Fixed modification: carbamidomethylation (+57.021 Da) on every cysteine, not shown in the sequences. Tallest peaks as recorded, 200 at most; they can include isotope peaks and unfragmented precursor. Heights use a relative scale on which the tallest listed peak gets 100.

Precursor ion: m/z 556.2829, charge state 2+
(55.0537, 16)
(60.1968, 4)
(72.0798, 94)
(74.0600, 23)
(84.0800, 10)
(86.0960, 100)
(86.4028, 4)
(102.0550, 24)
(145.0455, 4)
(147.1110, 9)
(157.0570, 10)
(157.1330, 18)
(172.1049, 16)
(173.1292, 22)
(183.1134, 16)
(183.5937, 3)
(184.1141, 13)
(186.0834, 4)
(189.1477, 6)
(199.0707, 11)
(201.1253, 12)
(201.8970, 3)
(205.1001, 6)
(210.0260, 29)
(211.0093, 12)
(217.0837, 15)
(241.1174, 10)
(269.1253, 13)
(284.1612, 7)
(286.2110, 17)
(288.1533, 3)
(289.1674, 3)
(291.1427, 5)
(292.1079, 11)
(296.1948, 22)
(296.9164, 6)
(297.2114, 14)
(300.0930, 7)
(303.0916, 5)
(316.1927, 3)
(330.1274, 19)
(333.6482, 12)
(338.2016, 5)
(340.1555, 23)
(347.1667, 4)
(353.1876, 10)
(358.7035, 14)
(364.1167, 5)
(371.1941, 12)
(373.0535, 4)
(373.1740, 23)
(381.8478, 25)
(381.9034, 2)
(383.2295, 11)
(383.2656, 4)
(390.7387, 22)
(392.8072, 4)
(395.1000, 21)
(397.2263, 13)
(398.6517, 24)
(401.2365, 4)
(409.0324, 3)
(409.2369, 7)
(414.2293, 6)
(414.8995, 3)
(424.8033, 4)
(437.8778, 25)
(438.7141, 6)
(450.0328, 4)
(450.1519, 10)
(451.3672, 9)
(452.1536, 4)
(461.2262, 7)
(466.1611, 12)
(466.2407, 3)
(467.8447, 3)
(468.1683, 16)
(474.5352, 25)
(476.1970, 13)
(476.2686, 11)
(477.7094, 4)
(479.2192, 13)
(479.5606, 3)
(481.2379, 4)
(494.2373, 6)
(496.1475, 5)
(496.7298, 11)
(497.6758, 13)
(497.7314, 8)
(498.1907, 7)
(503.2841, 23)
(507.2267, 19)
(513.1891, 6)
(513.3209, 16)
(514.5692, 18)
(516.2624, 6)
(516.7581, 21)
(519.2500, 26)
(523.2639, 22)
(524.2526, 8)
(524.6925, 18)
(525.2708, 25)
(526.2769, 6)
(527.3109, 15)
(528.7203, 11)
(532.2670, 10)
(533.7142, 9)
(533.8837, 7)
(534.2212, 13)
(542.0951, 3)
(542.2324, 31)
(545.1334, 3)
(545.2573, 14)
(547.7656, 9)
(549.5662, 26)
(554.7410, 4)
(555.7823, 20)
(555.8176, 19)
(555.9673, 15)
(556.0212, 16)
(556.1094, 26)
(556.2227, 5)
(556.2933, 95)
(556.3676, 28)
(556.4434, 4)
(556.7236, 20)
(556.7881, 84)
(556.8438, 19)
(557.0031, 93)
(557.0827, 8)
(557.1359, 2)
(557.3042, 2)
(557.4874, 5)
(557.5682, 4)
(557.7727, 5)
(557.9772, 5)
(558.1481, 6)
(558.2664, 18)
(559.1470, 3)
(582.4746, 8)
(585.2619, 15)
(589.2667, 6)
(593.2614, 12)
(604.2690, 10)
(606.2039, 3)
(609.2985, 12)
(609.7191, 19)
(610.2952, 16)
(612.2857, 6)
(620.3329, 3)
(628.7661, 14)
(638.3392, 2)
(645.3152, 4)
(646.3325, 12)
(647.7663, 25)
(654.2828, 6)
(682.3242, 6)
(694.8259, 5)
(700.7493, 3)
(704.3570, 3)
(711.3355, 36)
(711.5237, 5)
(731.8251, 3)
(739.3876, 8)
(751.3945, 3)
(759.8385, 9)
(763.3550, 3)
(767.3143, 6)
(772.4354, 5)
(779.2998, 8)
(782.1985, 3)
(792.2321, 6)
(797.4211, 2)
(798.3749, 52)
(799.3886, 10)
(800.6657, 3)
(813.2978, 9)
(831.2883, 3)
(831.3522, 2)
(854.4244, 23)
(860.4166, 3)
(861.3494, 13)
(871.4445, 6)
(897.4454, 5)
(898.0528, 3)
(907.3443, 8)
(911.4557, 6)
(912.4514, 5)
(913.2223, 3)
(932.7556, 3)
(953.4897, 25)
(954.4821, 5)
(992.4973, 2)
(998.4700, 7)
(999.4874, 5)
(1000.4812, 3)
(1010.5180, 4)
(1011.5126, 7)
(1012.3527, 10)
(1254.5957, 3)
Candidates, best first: {"TGVDTISGFSK": "very high, 99%"}
Modified residues: none
Elemental formula: C48H78N12O18
Calculated monoisotopic mass: 1110.5557 Da
Precursor error: -4.0 ppm
Bond coverage: 7 of 10
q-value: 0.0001
Protein: Thymidylate synthase (thyA, I3R8M3)
Position in protein: 22-32
Peak annotations:
72.08,Imm-V
74.06,a1
84.08,Imm-K-NH3
86.10,Imm-L/I
147.11,y1
373.17,b4
525.27,y5
526.28,y5 isotope
547.77,parent-NH3^2+
620.33,y6-H2O
638.34,y6
739.39,y7
854.42,y8
860.42,b9-H2O
953.49,y9
992.50,y10-H2O
1010.52,y10

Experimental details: The sample material stems from Haloferax mediterranei ATCC 33500. Experimental condition: strain: R-4 (ATCC 33500); material: membrane fraction (detergent micelles); genotype: wild type; treatment: anaerobic with 50 mM nitrate (denitrifying); time: 6 days anaerobic incubation; medium: 20% salt water with 0.5% yeast extract; extract: Triton X-100 solubilised membrane proteins; method: reversed-phase peptide LC, positive ESI QTOF, Auto MS/MS. Proteins were subjected to digestion with trypsin. The peptide ions were fragmented by CID.